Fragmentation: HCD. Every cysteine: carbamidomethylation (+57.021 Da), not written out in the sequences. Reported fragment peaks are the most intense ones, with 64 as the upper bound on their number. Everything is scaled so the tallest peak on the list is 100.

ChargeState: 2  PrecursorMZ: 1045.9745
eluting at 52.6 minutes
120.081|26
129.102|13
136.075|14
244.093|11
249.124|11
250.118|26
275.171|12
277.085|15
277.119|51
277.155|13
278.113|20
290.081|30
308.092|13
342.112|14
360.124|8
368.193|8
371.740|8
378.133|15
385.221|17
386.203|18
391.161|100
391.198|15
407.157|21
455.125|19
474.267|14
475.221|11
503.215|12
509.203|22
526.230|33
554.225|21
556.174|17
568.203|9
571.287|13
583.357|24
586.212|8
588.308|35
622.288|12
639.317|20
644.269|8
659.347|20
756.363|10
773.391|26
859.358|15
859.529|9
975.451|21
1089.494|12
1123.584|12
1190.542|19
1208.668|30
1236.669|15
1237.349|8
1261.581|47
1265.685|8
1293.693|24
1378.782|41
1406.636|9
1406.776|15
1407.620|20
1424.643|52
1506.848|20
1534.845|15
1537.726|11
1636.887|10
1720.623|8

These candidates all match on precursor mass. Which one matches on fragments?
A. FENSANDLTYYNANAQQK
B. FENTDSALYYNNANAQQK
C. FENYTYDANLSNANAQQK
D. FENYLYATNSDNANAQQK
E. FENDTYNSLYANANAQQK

Answer: D (FENYLYATNSDNANAQQK).

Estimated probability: 0.99
Ion assignments: 275.17 (y(2)); 474.27 (y(4)); 588.31 (y(5)); 659.35 (y(6)); 773.39 (y(7)); 975.45 (y(9)); 1089.49 (y(10)); 1190.54 (y(11)); 1261.58 (y(12)); 1424.64 (y(13)); 1537.73 (y(14)); 277.12 (b(2)); 391.16 (b(3)); 554.23 (b(4)); 129.10 (y(1)-H2O); 385.22 (y(3)-H2O); 386.20 (y(3)-NH3); 571.29 (y(5)-NH3); 756.36 (y(7)-NH3); 622.29 (y(12)-H2O(2+)); 1406.64 (y(13)-H2O); 1407.62 (y(13)-NH3); 249.12 (a(2)); 526.23 (a(4)); 244.09 (internal EN); 250.12 (internal NY-CO); 277.16 (internal YL); 278.11 (internal NY); 391.20 (internal NYL); 407.16 (internal ENY); 120.08 (imm. F); 136.08 (imm. Y)